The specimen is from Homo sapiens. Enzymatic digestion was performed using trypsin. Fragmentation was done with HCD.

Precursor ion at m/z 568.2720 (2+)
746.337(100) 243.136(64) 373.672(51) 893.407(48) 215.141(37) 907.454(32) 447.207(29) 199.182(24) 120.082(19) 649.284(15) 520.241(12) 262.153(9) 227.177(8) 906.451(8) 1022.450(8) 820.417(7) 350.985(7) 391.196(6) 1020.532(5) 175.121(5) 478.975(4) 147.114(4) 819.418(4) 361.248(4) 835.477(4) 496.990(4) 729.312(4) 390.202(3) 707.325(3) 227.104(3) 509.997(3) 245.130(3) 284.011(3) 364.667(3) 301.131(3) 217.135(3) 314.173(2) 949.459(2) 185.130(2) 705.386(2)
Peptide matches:
1) LEFPEEESR (99%)
Modifications: none; Formula: C49H74N12O19; Theoretical neutral mass: 1134.5193 Da; Intensity explained: 75%; Bond coverage: 8 of 8; Residues the ladder does not order: none
Peak labels:
120.082,immonium F
175.121,y1
215.141,a2
227.104,int. PE
243.136,b2
245.130,y2-NH3
262.153,y2
364.667,y6-H2O(2+)
373.672,y6(2+)
390.202,b3
391.196,y3
447.207,y7(2+)
520.241,y4
649.284,y5
729.312,y6-NH3
746.337,y6
893.407,y7
1022.450,y8